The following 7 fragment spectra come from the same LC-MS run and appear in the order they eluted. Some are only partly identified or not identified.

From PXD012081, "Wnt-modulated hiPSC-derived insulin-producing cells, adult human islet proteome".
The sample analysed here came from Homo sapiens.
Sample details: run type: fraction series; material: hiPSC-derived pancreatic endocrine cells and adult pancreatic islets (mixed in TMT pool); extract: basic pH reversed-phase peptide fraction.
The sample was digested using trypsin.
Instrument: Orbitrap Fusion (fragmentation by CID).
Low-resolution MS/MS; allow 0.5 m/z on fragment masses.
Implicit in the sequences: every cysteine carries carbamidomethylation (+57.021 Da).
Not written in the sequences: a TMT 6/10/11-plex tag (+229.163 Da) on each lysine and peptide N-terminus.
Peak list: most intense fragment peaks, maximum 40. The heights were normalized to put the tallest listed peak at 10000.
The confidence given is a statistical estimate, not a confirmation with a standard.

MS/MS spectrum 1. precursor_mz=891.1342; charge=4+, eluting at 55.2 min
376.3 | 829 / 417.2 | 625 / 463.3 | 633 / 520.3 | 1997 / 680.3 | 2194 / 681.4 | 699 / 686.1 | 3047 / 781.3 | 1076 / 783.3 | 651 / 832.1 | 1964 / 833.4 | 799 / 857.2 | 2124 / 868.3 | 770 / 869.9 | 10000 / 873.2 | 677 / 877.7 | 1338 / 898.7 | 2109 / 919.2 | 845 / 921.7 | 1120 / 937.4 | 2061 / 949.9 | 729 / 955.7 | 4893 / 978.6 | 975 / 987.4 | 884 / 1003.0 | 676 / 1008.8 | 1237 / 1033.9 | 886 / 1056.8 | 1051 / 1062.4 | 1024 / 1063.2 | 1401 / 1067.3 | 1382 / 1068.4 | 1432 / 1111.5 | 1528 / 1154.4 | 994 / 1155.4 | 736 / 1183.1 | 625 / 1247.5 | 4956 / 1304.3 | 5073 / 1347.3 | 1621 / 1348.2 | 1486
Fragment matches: 376.3 -> y1, 463.3 -> y2, 520.3 -> y3, 680.3 -> y4, 681.4 -> y4 M+1, 686.1 -> b10^2, 781.3 -> y5, 783.3 -> y19^3, 868.3 -> y6, 978.6 -> b15-18^2, 987.4 -> b15^2, 1067.3 -> b16^2 or y27-18^3, 1068.4 -> y8, 1154.4 -> b18^2, 1183.1 -> b19^2, 1247.5 -> b20^2, 1347.3 -> b22^2
Suggested sequence: NSCGDGFCSRPNMCTCSSGQISSTCGSK isolated at M+1, 0.70 or N(deam)SCGDGFCSRPNMCTCSSGQISSTCGSK, 0.15 or NSCGDGFCSRPN(deam)MCTCSSGQISSTCGSK, 0.05 or NSCGDGFCSRPNMCTCSSGQ(deam)ISSTCGSK, 0.05
The 1 Da shift has two readings: isotope or deamidation.
Protein: Fibrillin-2 (FBN2, P35556)

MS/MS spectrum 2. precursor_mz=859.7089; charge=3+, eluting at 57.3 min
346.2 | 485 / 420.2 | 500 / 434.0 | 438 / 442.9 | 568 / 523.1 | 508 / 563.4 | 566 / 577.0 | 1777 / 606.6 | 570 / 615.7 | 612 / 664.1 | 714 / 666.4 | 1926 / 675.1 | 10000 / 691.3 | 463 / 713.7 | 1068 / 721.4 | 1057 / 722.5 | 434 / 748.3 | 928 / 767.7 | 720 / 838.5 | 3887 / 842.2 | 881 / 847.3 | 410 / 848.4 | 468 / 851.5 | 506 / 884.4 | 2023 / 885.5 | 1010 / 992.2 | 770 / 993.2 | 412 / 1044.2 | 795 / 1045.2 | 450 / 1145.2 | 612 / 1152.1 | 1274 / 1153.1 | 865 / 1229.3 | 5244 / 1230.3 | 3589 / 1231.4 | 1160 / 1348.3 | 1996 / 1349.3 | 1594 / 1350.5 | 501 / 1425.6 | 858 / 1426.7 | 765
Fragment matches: 346.2 -> y6^2, 563.4 -> b3, 577.0 -> y10^2, 675.1 -> y12^2, 691.3 -> y6, 713.7 -> b11^2, 721.4 -> b5, 722.5 -> b5 M+1, 748.3 -> y7, 847.3 -> y15^2, 884.4 -> b6, 885.5 -> b6 M+1, 992.2 -> y9, 993.2 -> y9 M+1, 1044.2 -> b7, 1045.2 -> b7 M+1, 1152.1 -> y10, 1153.1 -> y10 M+1, 1229.3 -> b9, 1230.3 -> b9 M+1, 1348.3 -> y12, 1349.3 -> y12 M+1, 1425.6 -> b11, 1426.7 -> b11 M+1
Suggested sequence: GYIGTYCGQPVCEN(deam)GCQNGGR, 0.85
Mods: deamidation on N14; Protein: Fibrillin-2 (FBN2, P35556)

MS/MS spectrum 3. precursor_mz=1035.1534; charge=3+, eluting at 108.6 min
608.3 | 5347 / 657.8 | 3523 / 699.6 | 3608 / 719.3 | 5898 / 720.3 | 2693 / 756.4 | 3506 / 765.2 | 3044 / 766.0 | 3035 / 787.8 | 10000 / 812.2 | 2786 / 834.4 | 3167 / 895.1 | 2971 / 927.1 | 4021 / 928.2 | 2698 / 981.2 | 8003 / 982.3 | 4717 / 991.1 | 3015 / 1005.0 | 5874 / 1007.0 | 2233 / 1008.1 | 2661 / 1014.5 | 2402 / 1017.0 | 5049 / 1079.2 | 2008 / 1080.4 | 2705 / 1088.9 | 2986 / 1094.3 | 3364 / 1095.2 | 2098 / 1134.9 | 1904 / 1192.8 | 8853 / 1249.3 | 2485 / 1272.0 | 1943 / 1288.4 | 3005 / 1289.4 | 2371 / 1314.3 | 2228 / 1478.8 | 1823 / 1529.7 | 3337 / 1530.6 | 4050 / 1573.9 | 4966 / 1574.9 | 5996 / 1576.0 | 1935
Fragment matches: 608.3 -> b8^2, 657.8 -> b9^2, 719.3 -> y7, 720.3 -> y7 M+1, 765.2 -> b11^2, 787.8 -> y15^2, 812.2 -> b5, 834.4 -> y8, 895.1 -> y17^2, 927.1 -> b6, 928.2 -> b6 M+1, 981.2 -> y9, 982.3 -> y9 M+1, 1005.0 -> b16^2, 1008.1 -> y19^2, 1088.9 -> y20^2, 1094.3 -> y10, 1095.2 -> y10 M+1, 1134.9 -> b18^2, 1192.8 -> b19^2, 1249.3 -> b20^2, 1272.0 -> y23^2, 1288.4 -> y12, 1289.4 -> y12 M+1, 1314.3 -> b9, 1529.7 -> b11
Suggested sequence: SNEHDDCQVTNPSTGHLFDLSSLSGR isolated at M+1, 0.99
Mods: only the fixed ones; Protein: Cation-independent mannose-6-phosphate receptor (IGF2R, P11717)

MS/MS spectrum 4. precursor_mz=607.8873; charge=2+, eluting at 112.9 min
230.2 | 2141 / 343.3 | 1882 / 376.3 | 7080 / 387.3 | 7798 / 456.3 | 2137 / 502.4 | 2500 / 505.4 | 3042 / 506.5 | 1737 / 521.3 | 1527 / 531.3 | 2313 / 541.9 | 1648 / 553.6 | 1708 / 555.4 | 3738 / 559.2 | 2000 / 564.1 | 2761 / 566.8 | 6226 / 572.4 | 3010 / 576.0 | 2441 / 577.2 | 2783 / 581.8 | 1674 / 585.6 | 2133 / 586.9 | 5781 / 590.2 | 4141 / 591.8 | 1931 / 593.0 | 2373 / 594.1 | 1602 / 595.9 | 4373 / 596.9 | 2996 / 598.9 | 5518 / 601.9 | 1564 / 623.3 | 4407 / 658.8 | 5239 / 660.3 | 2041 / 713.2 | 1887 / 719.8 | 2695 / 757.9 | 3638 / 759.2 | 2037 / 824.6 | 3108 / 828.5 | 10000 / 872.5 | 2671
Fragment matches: 343.3 -> b1, 387.3 -> y3, 456.3 -> b2, 555.4 -> b3, 598.9 -> p-18^2, 660.3 -> y6, 828.5 -> b6, 872.5 -> y8
Suggested sequence: ILVGTN(deam)LVR, 0.98
Mods: deamidation on N6; Protein: Vacuolar protein sorting-associated protein 35 (VPS35, Q96QK1)

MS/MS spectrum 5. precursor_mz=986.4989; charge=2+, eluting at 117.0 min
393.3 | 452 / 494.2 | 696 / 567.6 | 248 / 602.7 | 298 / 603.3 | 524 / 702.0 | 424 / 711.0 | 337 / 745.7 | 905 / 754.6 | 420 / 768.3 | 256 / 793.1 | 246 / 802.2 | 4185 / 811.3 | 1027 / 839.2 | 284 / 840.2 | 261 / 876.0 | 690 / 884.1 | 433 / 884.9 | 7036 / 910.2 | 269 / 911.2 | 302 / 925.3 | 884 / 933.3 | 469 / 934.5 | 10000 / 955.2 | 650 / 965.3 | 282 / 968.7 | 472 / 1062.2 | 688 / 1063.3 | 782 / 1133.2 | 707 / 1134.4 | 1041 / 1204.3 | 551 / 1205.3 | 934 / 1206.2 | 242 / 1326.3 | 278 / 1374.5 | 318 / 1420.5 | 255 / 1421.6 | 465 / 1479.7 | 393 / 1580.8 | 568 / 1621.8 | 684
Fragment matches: 393.3 -> b1, 494.2 -> b2, 768.3 -> y7, 839.2 -> y8, 910.2 -> y9, 934.5 -> b7, 1062.2 -> b9, 1204.3 -> b11, 1420.5 -> b13
Suggested sequence: YTPSGQAGAAASESLFVS, 0.90
Mods: only the fixed ones; Protein: Fructose-bisphosphate aldolase A (ALDOA, P04075); Peptide ends: one end was not made by the enzyme

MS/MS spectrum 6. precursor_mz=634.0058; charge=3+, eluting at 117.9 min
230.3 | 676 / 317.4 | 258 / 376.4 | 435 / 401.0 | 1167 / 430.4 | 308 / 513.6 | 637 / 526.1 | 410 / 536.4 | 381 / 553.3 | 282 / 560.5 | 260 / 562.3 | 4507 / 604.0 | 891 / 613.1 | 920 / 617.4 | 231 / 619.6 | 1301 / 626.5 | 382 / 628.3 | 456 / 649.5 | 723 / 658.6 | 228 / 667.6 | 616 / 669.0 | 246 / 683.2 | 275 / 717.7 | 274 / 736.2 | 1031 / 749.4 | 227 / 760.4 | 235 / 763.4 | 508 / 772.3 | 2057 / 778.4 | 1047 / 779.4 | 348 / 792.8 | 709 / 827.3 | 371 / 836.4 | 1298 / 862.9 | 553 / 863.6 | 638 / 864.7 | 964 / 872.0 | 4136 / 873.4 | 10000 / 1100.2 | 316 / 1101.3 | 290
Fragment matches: 317.4 -> b1, 376.4 -> y1, 401.0 -> y4^2, 430.4 -> b2, 536.4 -> y2, 560.5 -> y7^2, 626.5 -> b9^2, 628.3 -> p-18^3, 649.5 -> y3, 658.6 -> y9-18^2, 667.6 -> y9^2, 683.2 -> b10^2, 736.2 -> y10^2, 792.8 -> y11^2
Suggested sequence: SLHTLFGDELCK + a sodium ion in place of a proton (+21.982 Da) (site open), 0.90
Protein: Albumin (ALB, P02769)

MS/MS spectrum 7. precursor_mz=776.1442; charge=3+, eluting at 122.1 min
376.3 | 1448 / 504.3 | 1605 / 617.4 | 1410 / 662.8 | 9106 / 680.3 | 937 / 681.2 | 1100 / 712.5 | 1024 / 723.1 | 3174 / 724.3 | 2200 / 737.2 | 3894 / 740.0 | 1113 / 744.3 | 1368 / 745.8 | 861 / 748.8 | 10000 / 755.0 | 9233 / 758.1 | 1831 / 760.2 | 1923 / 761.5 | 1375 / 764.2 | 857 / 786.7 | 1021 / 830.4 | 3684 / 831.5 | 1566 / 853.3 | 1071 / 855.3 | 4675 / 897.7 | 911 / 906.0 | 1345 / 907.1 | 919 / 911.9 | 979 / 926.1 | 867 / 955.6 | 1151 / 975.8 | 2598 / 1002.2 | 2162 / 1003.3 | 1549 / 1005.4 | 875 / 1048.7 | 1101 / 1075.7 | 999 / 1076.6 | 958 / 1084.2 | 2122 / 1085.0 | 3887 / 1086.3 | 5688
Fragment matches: 376.3 -> y1, 504.3 -> y2, 617.4 -> y3, 662.8 -> y7^2, 680.3 -> b9^2, 737.2 -> b10^2, 748.8 -> y9^2, 786.7 -> b11^2, 830.4 -> b6, 831.5 -> b6 M+1, 855.3 -> b12^2, 906.0 -> y12^2, 911.9 -> b13^2, 955.6 -> y13^2, 975.8 -> b14^2, 1005.4 -> y14^2
Suggested sequence: SVVSLDGDKLVHIQK isolated at M+1, 0.99
Mods: only the fixed ones; Protein: Fatty acid-binding protein, brain (FABP7, O15540)